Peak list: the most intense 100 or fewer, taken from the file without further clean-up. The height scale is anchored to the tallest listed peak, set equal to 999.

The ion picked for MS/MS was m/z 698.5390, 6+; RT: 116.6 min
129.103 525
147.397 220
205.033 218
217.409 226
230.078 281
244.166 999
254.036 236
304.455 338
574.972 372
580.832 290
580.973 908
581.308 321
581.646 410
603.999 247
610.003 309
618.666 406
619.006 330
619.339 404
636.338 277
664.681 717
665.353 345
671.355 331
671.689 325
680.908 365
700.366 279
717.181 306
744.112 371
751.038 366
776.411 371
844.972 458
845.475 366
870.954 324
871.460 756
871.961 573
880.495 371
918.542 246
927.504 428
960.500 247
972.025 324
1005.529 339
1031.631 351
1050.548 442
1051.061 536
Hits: {"DKYLNEKRDHLLTNLSSAVNDASQNASGLLSKGLAAFPK": "60%"}
Precursor neutral mass: 4185.190 Da
Fragment matches:
244.166: y2
918.542: y9
1031.631: y10
844.972: y17++
880.495: y18++
870.954: b14++
580.973: b14+++
927.504: b15++
618.666: b15+++
700.366: b18+++
129.103: y1-H2O
1005.529: b17-H2O++
581.308: b14+++ isotope
581.646: b14+++ 2nd isotope
845.475: y17++ isotope

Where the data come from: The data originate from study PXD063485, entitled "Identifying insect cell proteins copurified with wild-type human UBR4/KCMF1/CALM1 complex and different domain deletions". The biological source of the sample is Trichoplusia ni. The sample: strain: High Five cells; material: purified recombinant human UBR4/KCMF1/CALM1 complex with copurified insect proteins; extract: HisTrap affinity and size-exclusion purification. Digestion protease: Asp-N. Spectra were acquired by HCD fragmentation; the instrument was Orbitrap Exploris 480.